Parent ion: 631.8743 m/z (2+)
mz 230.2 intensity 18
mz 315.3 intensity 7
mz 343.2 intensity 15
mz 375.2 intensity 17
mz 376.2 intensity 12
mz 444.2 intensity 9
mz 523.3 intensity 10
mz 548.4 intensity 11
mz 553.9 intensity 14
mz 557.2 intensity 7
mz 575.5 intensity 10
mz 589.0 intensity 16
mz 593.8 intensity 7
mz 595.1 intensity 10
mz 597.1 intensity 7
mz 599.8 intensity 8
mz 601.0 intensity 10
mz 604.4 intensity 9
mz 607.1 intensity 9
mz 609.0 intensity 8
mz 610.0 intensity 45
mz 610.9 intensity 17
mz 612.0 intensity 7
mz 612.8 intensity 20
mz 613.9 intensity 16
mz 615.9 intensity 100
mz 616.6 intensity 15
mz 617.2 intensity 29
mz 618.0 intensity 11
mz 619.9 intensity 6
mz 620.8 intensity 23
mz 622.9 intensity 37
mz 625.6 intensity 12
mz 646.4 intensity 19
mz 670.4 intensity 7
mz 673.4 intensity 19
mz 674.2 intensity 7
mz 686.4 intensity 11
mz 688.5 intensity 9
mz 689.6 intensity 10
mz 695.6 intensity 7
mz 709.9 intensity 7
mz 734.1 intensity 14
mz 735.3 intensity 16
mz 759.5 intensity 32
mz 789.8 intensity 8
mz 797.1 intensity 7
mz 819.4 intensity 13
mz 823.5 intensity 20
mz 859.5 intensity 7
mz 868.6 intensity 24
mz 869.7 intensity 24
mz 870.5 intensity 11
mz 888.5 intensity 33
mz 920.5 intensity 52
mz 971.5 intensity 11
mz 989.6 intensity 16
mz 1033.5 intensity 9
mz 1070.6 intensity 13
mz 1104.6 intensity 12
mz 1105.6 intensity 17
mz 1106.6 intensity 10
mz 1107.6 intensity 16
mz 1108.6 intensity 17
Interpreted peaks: 375.2 y3 | 617.2 y5 | 688.5 y6 | 819.4 y7 | 920.5 y8 | 343.2 b1 | 444.2 b2 | 575.5 b3 | 646.4 b4 | 759.5 b5 | 888.5 b6 | 989.6 b7 | 670.4 y6-H2O | 557.2 b3-H2O | 971.5 b7-H2O | 1070.6 b8-H2O | 315.3 a1 | 622.9 precursor-H2O++
Possible identities:
* (+229.16)-ITMAIETVR (near certain)
PTMs: a TMT 6/10/11-plex tag on the N-terminus
Calculated monoisotopic mass: 1261.7267 Da
Backbone bonds with an ion: 7 of 8
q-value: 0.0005
Protein: Transcobalamin-2 (Tcn2, O88968)

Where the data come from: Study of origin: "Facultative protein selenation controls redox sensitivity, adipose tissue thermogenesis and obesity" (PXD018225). Sample origin: Mus musculus. Digestion enzyme: trypsin. Recorded with CID fragmentation (instrument: LTQ Orbitrap Velos). Fragment tolerance: 0.5 m/z.